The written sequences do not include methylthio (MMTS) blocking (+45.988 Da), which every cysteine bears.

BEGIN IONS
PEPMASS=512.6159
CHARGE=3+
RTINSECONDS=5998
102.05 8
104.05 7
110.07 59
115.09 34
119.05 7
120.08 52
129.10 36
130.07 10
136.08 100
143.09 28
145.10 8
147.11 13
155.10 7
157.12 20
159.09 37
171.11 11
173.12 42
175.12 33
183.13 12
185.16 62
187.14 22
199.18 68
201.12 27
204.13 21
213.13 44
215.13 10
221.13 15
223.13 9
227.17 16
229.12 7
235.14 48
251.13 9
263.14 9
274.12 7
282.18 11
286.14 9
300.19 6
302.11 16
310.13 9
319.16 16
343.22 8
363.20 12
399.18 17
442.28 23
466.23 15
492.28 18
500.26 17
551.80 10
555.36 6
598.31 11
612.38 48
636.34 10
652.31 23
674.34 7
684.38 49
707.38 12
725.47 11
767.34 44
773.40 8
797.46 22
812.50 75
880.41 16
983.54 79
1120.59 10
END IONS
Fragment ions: y(1) (175.12) | y(3) (363.20) | y(4) (500.26) | y(6) (684.38) | y(7) (797.46) | y(8) (983.54) | y(8)++ (492.28) | y(10)++ (598.31) | b(2) (227.17) | a(2) (199.18) | imm H (110.07) | imm W (159.09)
Peptide: LINPDWIALHTSR
Reliability: confident
Modified residues: none
Calculated mass: 1534.8256 Da
Error: +0.2 ppm
Cleavages seen: 8 of 12
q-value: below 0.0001
Species: Gallus gallus
Measured neutral mass: 1534.826 Da
Stretches of unproven order: P4-D5, A8-L9, T11-S12
Probably co-isolated: AAIDWFDGK [z=2] - y(1) (147.11) | y(2) (204.13) | y(3) (319.16) | y(4) (466.23) | y(5) (652.31) | y(6) (767.34) | y(7) (880.41)

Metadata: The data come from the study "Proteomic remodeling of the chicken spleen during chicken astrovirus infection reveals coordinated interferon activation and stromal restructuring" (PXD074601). Sample organism: Gallus gallus. Sample details: strain: specific-pathogen-free White Leghorn; material: spleen; time: 4 days post-infection. Proteolysis was carried out with trypsin. Data were collected on Q Exactive.